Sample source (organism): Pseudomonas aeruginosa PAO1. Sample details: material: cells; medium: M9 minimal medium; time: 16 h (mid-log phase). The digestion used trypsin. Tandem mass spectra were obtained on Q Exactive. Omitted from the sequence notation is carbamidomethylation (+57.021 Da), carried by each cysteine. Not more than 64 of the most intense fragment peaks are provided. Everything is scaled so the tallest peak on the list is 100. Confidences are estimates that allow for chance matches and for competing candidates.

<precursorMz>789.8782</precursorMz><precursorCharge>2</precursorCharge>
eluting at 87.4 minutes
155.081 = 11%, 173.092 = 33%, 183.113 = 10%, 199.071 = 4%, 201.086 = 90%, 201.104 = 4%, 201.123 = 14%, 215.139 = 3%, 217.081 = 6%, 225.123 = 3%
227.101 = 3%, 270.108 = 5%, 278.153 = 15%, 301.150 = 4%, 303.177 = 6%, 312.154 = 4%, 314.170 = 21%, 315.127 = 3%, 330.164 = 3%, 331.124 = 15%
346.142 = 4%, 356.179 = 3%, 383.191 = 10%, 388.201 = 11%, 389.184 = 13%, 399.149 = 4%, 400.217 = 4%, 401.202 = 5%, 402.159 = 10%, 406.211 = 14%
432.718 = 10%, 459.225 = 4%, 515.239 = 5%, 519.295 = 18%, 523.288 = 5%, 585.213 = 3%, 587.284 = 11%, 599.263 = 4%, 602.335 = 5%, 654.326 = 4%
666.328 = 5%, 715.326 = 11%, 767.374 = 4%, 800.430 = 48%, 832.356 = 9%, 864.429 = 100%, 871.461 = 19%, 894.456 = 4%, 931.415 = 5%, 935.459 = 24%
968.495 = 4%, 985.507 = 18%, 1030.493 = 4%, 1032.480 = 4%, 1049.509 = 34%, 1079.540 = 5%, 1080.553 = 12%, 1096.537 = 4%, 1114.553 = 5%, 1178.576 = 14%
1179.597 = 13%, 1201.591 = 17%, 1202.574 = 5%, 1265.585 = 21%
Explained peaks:
* 278.153 = y2 +MK
* 406.211 = y3 +Q
* 519.295 = y4 +L
* 666.328 = y5 +M[+15.9949]
* 767.374 = y6 +T
* 864.429 = y7 +P
* 432.718 = y7(2+)
* 935.459 = y8 +A
* 1049.509 = y9 +N
* 1265.585 = y11 +SE
* 201.086 = b2 +AE
* 314.170 = b3 +L
* 401.202 = b4 +S
* 715.326 = b7 +ENA
* 388.201 = y3-H2O
* 389.184 = y3-NH3
* 602.335 = y5-CH4SO
* 800.430 = y7-CH4SO
* 985.507 = y9-CH4SO
* 1032.480 = y9-NH3
* 1114.553 = y10-CH4SO
* 1201.591 = y11-CH4SO
* 383.191 = b4-H2O
* 173.092 = a2
* 183.113 = LS-H2O internal
* 199.071 = SE-H2O internal
* 201.123 = LS internal
* 217.081 = SE internal
* 312.154 = ELS-H2O internal
* 315.127 = ENA internal
* 330.164 = ELS internal
* 331.124 = SEN internal
* 346.142 = PTM[+15.9949] internal
* 402.159 = SENA internal
* 459.225 = PTM[+15.9949]L internal
* 587.284 = PTM[+15.9949]LQ internal
Likeliest peptide: AELSENAPTM[+15.9949]LQMK 0.99
Chemical formula: C65H111N17O24S2
Precursor mass error: -0.7 ppm
Share of listed intensity explained: 79%
Backbone bonds with an ion: 11 of 13
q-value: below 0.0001
From protein: Polyribonucleotide nucleotidyltransferase (pnp, Q9HV59)
Location: 547-560
Neutral mass: 1577.742 Da
Residues the ladder does not order: A1-E2, M13-K14